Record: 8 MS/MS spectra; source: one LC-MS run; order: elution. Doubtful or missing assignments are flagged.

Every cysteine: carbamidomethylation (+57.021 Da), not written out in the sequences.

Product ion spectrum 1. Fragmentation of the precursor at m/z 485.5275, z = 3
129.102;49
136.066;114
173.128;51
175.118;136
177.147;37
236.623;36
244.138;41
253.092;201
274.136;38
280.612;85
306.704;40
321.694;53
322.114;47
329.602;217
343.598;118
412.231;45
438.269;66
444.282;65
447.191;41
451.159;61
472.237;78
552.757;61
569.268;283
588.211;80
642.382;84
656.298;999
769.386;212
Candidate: DHS(ph)EHLSGSSYR
Certainty: confident, 99%
Cleavages seen: 5 of 11
Labelled peaks: 175.118: y1, 253.092: b2, 322.114: b3-H3PO4, 343.598: b5(2+), 451.159: b4-H3PO4, 552.757: y10-H3PO4(2+), 569.268: y5, 588.211: b5-H3PO4, 656.298: y6, 769.386: y7

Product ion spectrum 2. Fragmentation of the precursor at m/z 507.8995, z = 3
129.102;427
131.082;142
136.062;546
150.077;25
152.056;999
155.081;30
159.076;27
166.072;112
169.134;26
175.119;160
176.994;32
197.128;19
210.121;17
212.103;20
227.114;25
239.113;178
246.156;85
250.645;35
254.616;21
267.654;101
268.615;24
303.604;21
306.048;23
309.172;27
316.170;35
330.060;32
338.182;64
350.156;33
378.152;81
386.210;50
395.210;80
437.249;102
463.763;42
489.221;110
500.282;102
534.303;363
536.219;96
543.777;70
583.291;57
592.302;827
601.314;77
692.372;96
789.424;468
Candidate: SAS(ph)NGHVPGTPVYR
Certainty: probable, 85%
Other possibilities: S(ph)ASNGHVPGTPVYR (unlikely, 10%)
Cleavages seen: 7 of 13; Source protein: IQ domain-containing protein E (IQCE, Q6IPM2); Protein positions: 128-141
Labelled peaks for the leading candidate: 131.082: a2, 159.076: b2, 175.119: y1, 267.654: y4(2+), 268.615: b6-H3PO4(2+), 309.172: y5-H2O(2+), 338.182: y2, 386.210: y7-H2O(2+), 437.249: y3, 534.303: y4, 536.219: b6-H3PO4, 692.372: y6, 789.424: y7

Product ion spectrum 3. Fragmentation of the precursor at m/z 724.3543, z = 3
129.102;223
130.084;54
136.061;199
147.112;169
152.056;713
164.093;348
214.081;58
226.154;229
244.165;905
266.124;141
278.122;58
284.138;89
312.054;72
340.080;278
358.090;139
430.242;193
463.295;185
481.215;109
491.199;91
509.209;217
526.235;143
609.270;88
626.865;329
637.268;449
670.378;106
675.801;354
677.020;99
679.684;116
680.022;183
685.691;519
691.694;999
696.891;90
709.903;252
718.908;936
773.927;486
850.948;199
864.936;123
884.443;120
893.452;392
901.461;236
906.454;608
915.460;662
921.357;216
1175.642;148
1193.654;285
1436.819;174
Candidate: S(ph)SGASHQPSPTELRPTLTPK
Certainty: unlikely, 35%
Other possibilities: SS(ph)GASHQPSPTELRPTLTPK (unlikely, 25%); SSGAS(ph)HQPSPTELRPTLTPK (unlikely, 25%)
Source protein: TBC1 domain family member 16 (TBC1D16, Q8TBP0); Protein positions: 118-137
Labelled peaks for the leading candidate: 129.102: y1-H2O, 130.084: y1-NH3, 147.112: y1, 214.081: b3-H3PO4, 226.154: y2-H2O, 244.165: y2, 266.124: int(HQ), 463.295: y8(2+), 509.209: b6-H3PO4, 626.865: y11(2+), 637.268: b7-H3PO4, 670.378: y12(2+), 691.694: p-H3PO4(3+), 709.903: y13-H2O(2+), 718.908: y13(2+), 773.927: y14-H2O(2+), 864.936: b17-H3PO4(2+), 915.460: b18-H3PO4(2+), 1436.819: y13

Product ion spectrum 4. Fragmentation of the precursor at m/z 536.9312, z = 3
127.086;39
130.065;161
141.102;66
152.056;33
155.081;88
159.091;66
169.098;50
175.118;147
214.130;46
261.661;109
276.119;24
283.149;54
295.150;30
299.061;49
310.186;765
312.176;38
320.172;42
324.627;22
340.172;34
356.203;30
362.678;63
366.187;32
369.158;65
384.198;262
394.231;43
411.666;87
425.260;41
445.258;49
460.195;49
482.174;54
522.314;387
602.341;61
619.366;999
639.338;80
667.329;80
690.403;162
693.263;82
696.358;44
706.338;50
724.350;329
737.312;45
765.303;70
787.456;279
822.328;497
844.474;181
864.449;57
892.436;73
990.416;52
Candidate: RGS(ph)TPWGPAPPLHR
Certainty: possible, 55%
Other possibilities: RGST(ph)PWGPAPPLHR (possible, 40%)
Source protein: GTP-binding protein RAD (RRAD, P55042); Protein positions: 24-37
Labelled peaks for the leading candidate: 127.086: int(GP-CO), 141.102: int(PA-CO), 155.081: int(GP), 159.091: imm. W, 169.098: int(PA), 175.118: y1, 214.130: b2, 261.661: y4(2+), 283.149: b3-H3PO4, 295.150: y2-NH3, 310.186: y5(2+), 312.176: y2, 362.678: b7-H3PO4(2+), 384.198: b4-H3PO4, 394.231: y7(2+), 411.666: b7(2+), 425.260: y3, 445.258: int(PPLH), 460.195: b8(2+), 482.174: b4, 522.314: y4, 602.341: y5-NH3, 619.366: y5, 667.329: b6-H3PO4, 690.403: y6, 724.350: b7-H3PO4, 737.312: a6, 765.303: b6, 787.456: y7, 822.328: b7, 844.474: y8, 892.436: b9-H3PO4, 990.416: b9

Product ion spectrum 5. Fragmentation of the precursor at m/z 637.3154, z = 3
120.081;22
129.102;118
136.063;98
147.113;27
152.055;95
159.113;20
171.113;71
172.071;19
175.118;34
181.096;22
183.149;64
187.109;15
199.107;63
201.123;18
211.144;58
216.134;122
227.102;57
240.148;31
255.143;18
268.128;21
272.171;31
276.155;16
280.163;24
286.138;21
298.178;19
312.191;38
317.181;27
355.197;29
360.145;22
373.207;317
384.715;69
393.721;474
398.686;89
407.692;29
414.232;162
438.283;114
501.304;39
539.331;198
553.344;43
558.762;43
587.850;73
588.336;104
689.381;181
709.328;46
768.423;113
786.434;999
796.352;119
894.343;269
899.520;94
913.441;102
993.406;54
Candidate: TPLS(ph)QSMSVLPTSKPEK
Certainty: possible, 40%
Other possibilities: TPLSQS(ph)MSVLPTSKPEK (possible, 40%); TPLSQSMS(ph)VLPTSKPEK (unlikely, 15%)
Source protein: Rab11 family-interacting protein 1 (RAB11FIP1, Q6WKZ4); Protein positions: 229-245
Labelled peaks for the leading candidate: 129.102: y1-H2O, 147.113: y1, 171.113: a2, 181.096: b2-H2O, 183.149: int(PL-CO), 187.109: y3(2+), 199.107: b2, 211.144: int(PL), 216.134: int(SK), 227.102: int(PE), 268.128: int(PTS-H2O), 276.155: y2, 286.138: int(PTS), 312.191: b3, 317.181: int(TSK), 355.197: y3-H2O, 373.207: y3, 384.715: y7-H2O(2+), 393.721: y7(2+), 414.232: int(PTSK), 501.304: y4, 588.336: y5, 689.381: y6, 768.423: y7-H2O, 786.434: y7, 894.343: b8-H2O, 899.520: y8, 913.441: b9-H3PO4, 993.406: b9-H2O

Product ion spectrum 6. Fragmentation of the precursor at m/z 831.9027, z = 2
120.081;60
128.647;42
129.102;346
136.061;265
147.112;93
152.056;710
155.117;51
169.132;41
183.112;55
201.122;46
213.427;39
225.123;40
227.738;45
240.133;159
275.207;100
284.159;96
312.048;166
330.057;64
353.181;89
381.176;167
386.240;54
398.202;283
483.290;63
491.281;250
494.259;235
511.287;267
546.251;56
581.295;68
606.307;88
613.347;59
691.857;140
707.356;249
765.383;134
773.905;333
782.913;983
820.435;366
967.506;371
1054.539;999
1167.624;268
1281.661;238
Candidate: S(ph)LTNLSFLTDSEKK
Certainty: probable, 90%
Other possibilities: SLT(ph)NLSFLTDSEKK (unlikely, 5%)
Cleavages seen: 11 of 13; Source protein: Neuron navigator 1 (NAV1, Q8NEY1); Protein positions: 90-103
Labelled peaks for the leading candidate: 120.081: imm. F, 129.102: y1-H2O, 147.112: y1, 183.112: b2-H3PO4, 201.122: int(LS), 275.207: y2, 284.159: b3-H3PO4, 386.240: y3-H2O, 398.202: b4-H3PO4, 491.281: y4, 511.287: b5-H3PO4, 606.307: y5, 691.857: y12(2+), 707.356: y6, 782.913: p-H3PO4(2+), 820.435: y7, 967.506: y8, 1054.539: y9, 1167.624: y10, 1281.661: y11

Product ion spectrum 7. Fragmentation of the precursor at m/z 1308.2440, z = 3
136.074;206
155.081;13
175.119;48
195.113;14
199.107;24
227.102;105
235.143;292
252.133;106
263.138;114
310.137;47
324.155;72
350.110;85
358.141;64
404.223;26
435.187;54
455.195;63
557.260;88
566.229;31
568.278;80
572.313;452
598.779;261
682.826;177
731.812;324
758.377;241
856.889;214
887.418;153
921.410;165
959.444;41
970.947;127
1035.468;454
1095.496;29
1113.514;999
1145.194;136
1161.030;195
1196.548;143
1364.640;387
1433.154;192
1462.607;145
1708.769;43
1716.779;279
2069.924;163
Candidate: YVEPPEMIGPMRPEQFSDEVEPAT(ph)PEEGEPATQR
Certainty: probable, 90%
Cleavages seen: 10 of 33
Labelled peaks: 136.074: imm. Y, 155.081: int(GP), 175.119: y1, 195.113: int(PP), 199.107: int(EP-CO), 227.102: int(EP), 235.143: a2, 263.138: b2, 324.155: int(EPP), 350.110: int(PAT(ph)), 358.141: int(PEM), 404.223: y3, 455.195: int(PPEM), 557.260: y10(2+), 568.278: b5-H2O, 572.313: y5, 598.779: y11-H3PO4(2+), 682.826: y13-H3PO4(2+), 731.812: y13(2+), 758.377: y7, 887.418: y8, 959.444: b8, 1113.514: b10, 1196.548: y11-H3PO4, 1364.640: y13-H3PO4, 1462.607: y13

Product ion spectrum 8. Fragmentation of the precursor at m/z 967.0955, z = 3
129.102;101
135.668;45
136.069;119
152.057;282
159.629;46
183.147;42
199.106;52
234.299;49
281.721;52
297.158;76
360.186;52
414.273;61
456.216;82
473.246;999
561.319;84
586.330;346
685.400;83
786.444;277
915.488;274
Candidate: MPLVEQS(ph)PEDSEGQDYVETVIPSNR
Certainty: possible, 40%
Other possibilities: MPLVEQSPEDS(ph)EGQDYVETVIPSNR (unlikely, 10%); MPLVEQSPEDSEGQDY(ph)VETVIPSNR (unlikely, 5%)
Labelled peaks for the leading candidate: 456.216: y4-NH3, 473.246: y4, 586.330: y5, 685.400: y6, 786.444: y7, 915.488: y8

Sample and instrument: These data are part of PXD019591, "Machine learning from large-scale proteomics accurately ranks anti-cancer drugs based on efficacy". Material from Homo sapiens was analysed. The sample: material: cancer cell line. The sample was digested using trypsin. Instrument for these spectra: Q Exactive Plus.